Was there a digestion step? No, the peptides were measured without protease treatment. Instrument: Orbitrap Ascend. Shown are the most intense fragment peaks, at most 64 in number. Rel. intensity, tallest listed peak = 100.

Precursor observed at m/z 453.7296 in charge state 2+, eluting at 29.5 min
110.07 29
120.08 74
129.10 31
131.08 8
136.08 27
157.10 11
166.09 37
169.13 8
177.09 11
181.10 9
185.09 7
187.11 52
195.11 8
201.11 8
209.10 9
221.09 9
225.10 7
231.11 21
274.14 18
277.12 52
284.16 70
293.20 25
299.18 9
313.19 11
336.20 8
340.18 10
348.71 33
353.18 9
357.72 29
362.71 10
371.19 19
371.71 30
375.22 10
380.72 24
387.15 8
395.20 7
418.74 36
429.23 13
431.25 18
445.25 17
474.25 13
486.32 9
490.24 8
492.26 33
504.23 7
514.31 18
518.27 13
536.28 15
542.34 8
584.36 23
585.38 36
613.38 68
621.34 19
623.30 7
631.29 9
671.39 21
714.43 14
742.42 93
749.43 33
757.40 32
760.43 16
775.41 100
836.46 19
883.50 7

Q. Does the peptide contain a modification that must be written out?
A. No.

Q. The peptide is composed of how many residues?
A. Its length is 9 residues.

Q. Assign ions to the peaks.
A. 187.11 (y2 +PA), 284.16 (y3 +P), 371.19 (y4 +S), 775.41 (y8), 623.30 (b6), 353.18 (y4-18), 490.24 (y5-18), 757.40 (y8-18), 201.11 (a2), 395.20 (internal-VAHS), 492.26 (internal-PVAHS), 110.07 (immonium H)

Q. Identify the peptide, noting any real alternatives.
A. MPVAHSPPA (95%)